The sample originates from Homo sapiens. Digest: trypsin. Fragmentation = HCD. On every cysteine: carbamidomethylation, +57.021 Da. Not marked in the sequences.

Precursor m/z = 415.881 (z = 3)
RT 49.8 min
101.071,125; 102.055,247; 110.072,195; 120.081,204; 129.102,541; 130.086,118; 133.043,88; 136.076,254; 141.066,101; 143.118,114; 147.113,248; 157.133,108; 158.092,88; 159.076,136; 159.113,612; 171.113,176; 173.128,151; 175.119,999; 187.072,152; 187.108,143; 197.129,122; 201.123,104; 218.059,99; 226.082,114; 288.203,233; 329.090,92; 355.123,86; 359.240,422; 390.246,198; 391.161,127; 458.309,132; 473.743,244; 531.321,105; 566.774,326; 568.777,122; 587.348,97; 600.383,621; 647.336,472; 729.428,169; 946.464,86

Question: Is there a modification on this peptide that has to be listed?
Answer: No, nothing to report.

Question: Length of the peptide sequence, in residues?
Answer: The peptide has 11 residues.

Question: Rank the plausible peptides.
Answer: {"LGEGCEPISKR": "99%"}

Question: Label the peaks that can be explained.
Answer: y1 (175.119), y5 (600.383), y10²⁺ (566.774), imm E (102.055), y8²⁺ (473.743), y3 (390.246), b2 (171.113), y6 (729.428), a2 (143.118), imm C(cam) (133.043), y1-NH3 (158.092)

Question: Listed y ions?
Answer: y1, y3, y5, y6, y8 and y10.

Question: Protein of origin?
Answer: tRNA methyltransferase 10 homolog A (TRMT10A, Q8TBZ6), residues 33 to 43.